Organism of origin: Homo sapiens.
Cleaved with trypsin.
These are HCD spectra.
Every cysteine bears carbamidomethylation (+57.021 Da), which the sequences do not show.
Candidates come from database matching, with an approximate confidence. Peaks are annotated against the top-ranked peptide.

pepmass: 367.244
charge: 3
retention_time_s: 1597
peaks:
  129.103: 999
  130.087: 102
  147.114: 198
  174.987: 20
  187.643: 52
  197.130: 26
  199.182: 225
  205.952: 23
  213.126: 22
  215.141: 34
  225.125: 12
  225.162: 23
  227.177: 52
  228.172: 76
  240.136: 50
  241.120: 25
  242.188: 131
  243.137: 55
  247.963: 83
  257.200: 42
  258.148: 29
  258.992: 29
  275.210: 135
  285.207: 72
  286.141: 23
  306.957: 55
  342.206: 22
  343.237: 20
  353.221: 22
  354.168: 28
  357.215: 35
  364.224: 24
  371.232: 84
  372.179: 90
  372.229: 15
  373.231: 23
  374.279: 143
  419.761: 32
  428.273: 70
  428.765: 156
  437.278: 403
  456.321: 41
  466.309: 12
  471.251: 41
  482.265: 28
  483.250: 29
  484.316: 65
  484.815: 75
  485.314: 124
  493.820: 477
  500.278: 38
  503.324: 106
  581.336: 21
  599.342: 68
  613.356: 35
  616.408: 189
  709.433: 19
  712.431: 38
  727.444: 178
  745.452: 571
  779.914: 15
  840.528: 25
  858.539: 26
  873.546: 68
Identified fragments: 147.114 [y1] | 275.210 [y2] | 374.279 [y3] | 187.643 [y3^2] | 503.324 [y4] | 616.408 [y5] | 745.452 [y6] | 373.231 [y6^2] | 873.546 [y7] | 437.278 [y7^2] | 493.820 [y8^2] | 227.177 [b2] | 484.316 [b4] | 129.103 [y1-H2O] | 130.087 [y1-NH3] | 257.200 [y2-H2O] | 485.314 [y4-H2O] | 727.444 [y6-H2O] | 364.224 [y6-H2O^2] | 428.273 [y7-H2O^2] | 428.765 [y7-NH3^2] | 484.815 [y8-H2O^2] | 466.309 [b4-H2O] | 199.182 [a2] | 456.321 [a4] | 215.141 [int EI-CO] | 225.125 [int EI-H2O] | 228.172 [int VK] | 240.136 [int KE-H2O] | 242.188 [int LK] | 243.137 [int EI] | 258.148 [int KE] | 342.206 [int IEV] | 353.221 [int LKE-H2O] | 354.168 [int EIE-H2O] | 357.215 [int EVK] | 371.232 [int LKE] | 372.179 [int EIE] | 471.251 [int EIEV] | 500.278 [int KEIE]
Best match: ILKEIEVKK
Probability correct: 99%
Next best: nothing close
Modifications: none | Elemental formula: C51H94N12O14 | Share of listed intensity explained: 87% | Cleavages seen: 8 of 8 | Protein match: THO complex subunit 5 (THOC5, Q13769) | Residues: 215-223 | Species: Homo sapiens